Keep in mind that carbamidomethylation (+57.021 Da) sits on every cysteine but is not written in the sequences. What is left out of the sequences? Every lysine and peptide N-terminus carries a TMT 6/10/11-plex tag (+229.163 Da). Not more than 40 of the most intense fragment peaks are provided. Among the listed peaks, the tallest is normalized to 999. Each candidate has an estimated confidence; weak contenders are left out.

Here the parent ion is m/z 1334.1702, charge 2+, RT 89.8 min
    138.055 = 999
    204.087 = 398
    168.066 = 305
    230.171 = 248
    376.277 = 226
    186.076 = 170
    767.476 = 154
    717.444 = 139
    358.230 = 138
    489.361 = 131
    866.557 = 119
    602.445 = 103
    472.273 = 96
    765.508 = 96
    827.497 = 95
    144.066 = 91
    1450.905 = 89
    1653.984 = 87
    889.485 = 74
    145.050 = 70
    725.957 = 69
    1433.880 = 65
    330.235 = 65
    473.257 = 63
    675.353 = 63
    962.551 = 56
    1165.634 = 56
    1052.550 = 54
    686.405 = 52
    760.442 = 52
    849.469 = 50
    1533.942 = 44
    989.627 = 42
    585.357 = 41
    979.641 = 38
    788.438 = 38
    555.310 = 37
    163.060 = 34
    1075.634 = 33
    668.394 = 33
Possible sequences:
* QN[Glycan:HexNAc2Hex5]ITYLLK, very likely, 90%
Modified residues: an N-glycan of composition HexNAc2Hex5 on N2; Chemical formula: C108[13C]8H193N15[15N]2O52; Calculated mass: 2666.3190 Da; Precursor mass error: +2.6 ppm; Share of listed intensity explained: 80%; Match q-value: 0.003; From protein: Oligodendrocyte-myelin glycoprotein (Omg, Q63912); Neutral mass: 2666.326 Da; Order taken from the database: none
Peak identities:
138.055: ox HexNAc fragment
144.066: ox HexNAc fragment
168.066: ox HexNAc-2H2O
186.076: ox HexNAc-H2O
204.087: ox HexNAc
230.171: intact tag
330.235: a1
358.230: b1
376.277: y1
472.273: b2
489.361: y2
585.357: b3
602.445: y3
668.394: b4-H2O
686.405: b4
725.957: Y0++
765.508: y4
827.497: Y1++
849.469: b5
866.557: y5
962.551: b6
979.641: y6
1075.634: b7
1450.905: Y0
1653.984: Y1

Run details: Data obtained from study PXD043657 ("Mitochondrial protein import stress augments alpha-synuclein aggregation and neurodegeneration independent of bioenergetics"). Species sampled: Mus musculus. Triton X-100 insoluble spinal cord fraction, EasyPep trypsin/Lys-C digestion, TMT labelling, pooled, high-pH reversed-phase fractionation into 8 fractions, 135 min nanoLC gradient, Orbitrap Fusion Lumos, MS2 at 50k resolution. Proteins were subjected to digestion with trypsin. Mass spectrometer used: Orbitrap Fusion Lumos.